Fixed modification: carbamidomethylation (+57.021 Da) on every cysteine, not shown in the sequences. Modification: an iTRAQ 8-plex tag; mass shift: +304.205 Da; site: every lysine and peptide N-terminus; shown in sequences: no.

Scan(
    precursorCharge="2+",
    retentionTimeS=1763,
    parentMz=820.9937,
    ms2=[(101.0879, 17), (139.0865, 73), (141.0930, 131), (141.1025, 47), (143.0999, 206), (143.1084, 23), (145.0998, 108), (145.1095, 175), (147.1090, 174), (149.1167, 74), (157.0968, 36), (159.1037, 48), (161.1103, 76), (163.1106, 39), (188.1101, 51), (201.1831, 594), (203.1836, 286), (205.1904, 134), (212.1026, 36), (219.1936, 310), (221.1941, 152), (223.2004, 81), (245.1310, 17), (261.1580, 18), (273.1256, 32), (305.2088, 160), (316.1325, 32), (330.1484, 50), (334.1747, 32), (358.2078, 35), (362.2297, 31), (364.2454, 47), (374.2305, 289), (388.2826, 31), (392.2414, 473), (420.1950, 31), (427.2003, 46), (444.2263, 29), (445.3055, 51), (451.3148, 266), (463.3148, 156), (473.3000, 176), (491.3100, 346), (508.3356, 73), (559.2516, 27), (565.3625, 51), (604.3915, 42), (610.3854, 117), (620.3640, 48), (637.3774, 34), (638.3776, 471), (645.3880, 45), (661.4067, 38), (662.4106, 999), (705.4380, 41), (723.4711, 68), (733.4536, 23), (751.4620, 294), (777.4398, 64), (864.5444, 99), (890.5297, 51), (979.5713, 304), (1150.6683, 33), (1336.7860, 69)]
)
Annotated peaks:
- y1 +K, 451.3148
- y2 +N, 565.3625
- y3 +P, 662.4106
- y4 +D, 777.4398
- y7 +FII, 1150.6683
- b1 +S, 392.2414
- b2 +V, 491.3100
- b3 +F, 638.3776
- b4 +I, 751.4620
- b5 +I, 864.5444
- b6 +D, 979.5713
- y3-NH3, 645.3880
- b2-H2O, 473.3000
- b3-H2O, 620.3640
- b4-H2O, 733.4536
- a1, 364.2454
- a2, 463.3148
- a3, 610.3854
- a4, 723.4711
- int(PN), 212.1026
- int(FI), 261.1580
- tag ion, 305.2088
Top hit: SVFIIDPNK
How sure: 0.99
PTMs: only the fixed ones
Share of listed intensity explained: 52%
Backbone bonds with an ion: 8 of 8
Source protein: Peroxiredoxin (MAE_36510, B0JNP3)
Species: Microcystis aeruginosa
Observed mass: 1639.973 Da
Order not shown by the fragments: none

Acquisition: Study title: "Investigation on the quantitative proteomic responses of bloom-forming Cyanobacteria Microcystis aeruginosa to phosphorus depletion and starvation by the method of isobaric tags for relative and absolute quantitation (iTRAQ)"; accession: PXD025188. The sample under study is from Microcystis aeruginosa. Cells ground in liquid nitrogen, TCA/acetone precipitation, SDT lysis, FASP trypsin digestion, 8-plex iTRAQ labelling, pooled, SCX fractionation into 15 fractions, C18 nanoLC-MS/MS (60 min) on Q Exactive, positive mode, top-10 HCD. Experimental condition: strain: FACHB-905; material: cells; medium: BG-11 with varied phosphorus; time: 7 days; mixed conditions: phosphorus 5.4 mg/L (2 replicates), 0.054 mg/L (3 replicates), 0 mg/L (3 replicates); fraction: SCX fraction 6. Digestion was done with trypsin. Measured on Q Exactive HF (HCD).